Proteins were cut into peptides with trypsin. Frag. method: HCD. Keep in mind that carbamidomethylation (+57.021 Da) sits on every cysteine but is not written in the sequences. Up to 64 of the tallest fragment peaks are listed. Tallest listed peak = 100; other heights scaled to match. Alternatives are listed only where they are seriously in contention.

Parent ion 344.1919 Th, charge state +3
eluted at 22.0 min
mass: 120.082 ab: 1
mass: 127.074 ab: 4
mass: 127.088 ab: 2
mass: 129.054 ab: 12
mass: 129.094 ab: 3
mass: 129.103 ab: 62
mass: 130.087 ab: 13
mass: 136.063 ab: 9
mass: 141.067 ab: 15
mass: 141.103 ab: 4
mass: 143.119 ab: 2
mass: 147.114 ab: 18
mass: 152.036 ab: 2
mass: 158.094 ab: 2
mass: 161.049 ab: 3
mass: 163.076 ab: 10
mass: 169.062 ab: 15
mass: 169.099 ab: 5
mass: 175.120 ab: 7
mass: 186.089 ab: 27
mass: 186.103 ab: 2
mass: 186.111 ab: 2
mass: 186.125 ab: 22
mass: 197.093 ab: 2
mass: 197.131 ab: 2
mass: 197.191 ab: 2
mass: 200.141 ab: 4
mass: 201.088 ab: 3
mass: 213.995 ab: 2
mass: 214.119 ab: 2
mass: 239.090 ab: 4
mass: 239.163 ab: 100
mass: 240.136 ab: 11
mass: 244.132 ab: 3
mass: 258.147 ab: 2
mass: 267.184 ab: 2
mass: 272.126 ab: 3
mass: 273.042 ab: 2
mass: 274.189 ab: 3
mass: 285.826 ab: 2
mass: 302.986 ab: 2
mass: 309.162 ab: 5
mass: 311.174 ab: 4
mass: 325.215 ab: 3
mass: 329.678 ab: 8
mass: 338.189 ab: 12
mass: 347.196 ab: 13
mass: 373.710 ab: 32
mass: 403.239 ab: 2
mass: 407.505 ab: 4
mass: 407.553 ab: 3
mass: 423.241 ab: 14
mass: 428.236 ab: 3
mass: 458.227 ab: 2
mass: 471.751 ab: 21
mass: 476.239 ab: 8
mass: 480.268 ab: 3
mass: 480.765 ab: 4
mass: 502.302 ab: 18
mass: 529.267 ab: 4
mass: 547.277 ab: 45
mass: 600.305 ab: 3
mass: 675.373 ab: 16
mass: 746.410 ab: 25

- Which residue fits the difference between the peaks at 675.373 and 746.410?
  The match is alanine (A): gap 71.037, residue mass 71.037.

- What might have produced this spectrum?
  ANVAKAEAEK
Estimated confidence: high, 99%

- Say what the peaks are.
  129.10 (y1-H2O), 547.28 (y5), 373.71 (y7(2+)), 186.09 (b2), 746.41 (y7), 186.13 (int(NV-CO)), 471.75 (y9-NH3(2+)), 147.11 (y1), 675.37 (y6), 169.06 (b2-NH3), 423.24 (y8(2+)), 130.09 (y1-NH3), 347.20 (y3), 338.19 (y6(2+)), 476.24 (y4), 329.68 (y6-NH3(2+)), 200.14 (int(AK)), 529.27 (y5-H2O), 480.27 (y9(2+)), 272.13 (int(AEA)), 201.09 (int(AE)), 258.15 (y2-H2O), 158.09 (a2), 458.23 (y4-H2O), 214.12 (int(NV))

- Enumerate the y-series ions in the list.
  y1, y3, y4, y5, y6, y7, y8 and y9.

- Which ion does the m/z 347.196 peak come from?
  What appears at m/z 347.196 is y3, namely the last 3 residues (AEK), charge 1+.

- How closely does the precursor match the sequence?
  The theoretical value, m/z 344.1891, yields a relative error of +8.1 ppm.

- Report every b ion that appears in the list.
  b2.